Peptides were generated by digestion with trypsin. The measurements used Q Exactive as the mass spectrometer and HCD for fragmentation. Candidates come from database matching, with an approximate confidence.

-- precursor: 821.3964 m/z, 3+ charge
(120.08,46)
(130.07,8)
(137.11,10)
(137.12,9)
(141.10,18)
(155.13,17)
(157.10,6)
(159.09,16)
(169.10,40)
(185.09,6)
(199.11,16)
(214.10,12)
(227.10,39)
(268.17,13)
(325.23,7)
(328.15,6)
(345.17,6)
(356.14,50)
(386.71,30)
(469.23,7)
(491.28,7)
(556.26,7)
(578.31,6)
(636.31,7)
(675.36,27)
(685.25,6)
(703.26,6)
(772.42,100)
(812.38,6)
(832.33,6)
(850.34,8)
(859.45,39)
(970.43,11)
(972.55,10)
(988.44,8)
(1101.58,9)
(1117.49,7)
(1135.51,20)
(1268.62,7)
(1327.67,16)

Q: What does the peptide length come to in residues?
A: 23 residues.

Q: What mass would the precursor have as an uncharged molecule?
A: 2461.167 Da, i.e. (m/z − 1.00728) × 3.

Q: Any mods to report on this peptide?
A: Yes, the peptide bears carbamidomethylation on C7 and a heavy SILAC label on K23.

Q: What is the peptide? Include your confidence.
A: APVPSTC[Carbamidomethyl]SSTFPEELSPPSHQAK[Label:13C(6)15N(2)] - very high

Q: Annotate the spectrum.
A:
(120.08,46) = imm F
(130.07,8) = none
(137.11,10) = none
(137.12,9) = none
(141.10,18) = a2
(155.13,17) = y1
(157.10,6) = none
(159.09,16) = none
(169.10,40) = b2
(185.09,6) = none
(199.11,16) = none
(214.10,12) = none
(227.10,39) = int(PE)
(268.17,13) = b3
(325.23,7) = none
(328.15,6) = none
(345.17,6) = none
(356.14,50) = int(PEE)
(386.71,30) = y7(2+)
(469.23,7) = int(PEEL)
(491.28,7) = y4
(556.26,7) = int(PEELS)
(578.31,6) = y5
(636.31,7) = none
(675.36,27) = y6
(685.25,6) = none
(703.26,6) = none
(772.42,100) = y7
(812.38,6) = none
(832.33,6) = none
(850.34,8) = none
(859.45,39) = y8
(970.43,11) = b10-18
(972.55,10) = y9
(988.44,8) = b10
(1101.58,9) = y10
(1117.49,7) = b11-18
(1135.51,20) = b11
(1268.62,7) = none
(1327.67,16) = y12

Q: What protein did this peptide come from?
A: Nuclear mitotic apparatus protein 1 (NUMA1, Q14980), residues 154 to 176.